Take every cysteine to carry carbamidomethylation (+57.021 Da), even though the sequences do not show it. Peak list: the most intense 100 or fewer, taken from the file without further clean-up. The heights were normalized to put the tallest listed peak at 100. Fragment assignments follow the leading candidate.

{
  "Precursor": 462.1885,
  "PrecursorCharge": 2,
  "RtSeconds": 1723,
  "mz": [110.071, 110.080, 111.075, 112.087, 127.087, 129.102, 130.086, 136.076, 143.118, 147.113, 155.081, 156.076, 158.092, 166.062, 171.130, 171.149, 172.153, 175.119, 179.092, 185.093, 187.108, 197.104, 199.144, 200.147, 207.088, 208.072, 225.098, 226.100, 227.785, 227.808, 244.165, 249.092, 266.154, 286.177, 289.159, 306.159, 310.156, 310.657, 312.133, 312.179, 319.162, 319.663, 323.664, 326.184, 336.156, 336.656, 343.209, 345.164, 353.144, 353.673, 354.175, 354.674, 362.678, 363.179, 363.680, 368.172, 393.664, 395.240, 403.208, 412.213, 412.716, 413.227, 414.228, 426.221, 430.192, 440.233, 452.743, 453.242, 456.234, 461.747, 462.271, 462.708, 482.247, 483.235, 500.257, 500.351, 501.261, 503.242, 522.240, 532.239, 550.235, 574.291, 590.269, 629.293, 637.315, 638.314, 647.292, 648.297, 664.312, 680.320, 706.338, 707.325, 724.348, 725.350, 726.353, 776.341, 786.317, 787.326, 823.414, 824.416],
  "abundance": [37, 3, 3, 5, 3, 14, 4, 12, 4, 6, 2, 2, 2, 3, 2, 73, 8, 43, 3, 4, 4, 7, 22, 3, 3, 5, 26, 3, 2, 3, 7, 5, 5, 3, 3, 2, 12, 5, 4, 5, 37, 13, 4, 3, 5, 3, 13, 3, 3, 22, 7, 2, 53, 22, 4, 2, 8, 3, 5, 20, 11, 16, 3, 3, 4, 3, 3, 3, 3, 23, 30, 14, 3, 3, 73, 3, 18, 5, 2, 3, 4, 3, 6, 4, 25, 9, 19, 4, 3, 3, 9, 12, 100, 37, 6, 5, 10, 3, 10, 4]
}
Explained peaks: 175.12 is y1 +R, 343.21 is y3 +PA, 503.24 is y4 +C, 590.27 is y5 +S, 647.29 is y6 +G, 776.34 is y7 +E, 158.09 is y1-NH3, 326.18 is y3-NH3, 629.29 is y6-H2O, 249.09 is a2, 430.19 is precursor-CH4SO++, 112.09 is imm. R-NH3, 648.30 is y6 M+1
Possible identities:
1. M(+15.99)EGSCPAR (highly likely, 90%)
Modifications: oxidation on M1 | Theoretical neutral mass: 922.3637 Da | Precursor error: -1.3 ppm | Bonds covered: 6 of 7 | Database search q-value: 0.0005 | Protein: Transferrin receptor protein 1 (Tfrc, Q62351) | Protein positions: 351-358 | Organism: Mus musculus

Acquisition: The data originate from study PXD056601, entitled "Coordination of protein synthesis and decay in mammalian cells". The sample was taken from Mus musculus. Peptides were generated by digestion with trypsin. Fragment spectra were generated by HCD and measured on Orbitrap Exploris 480.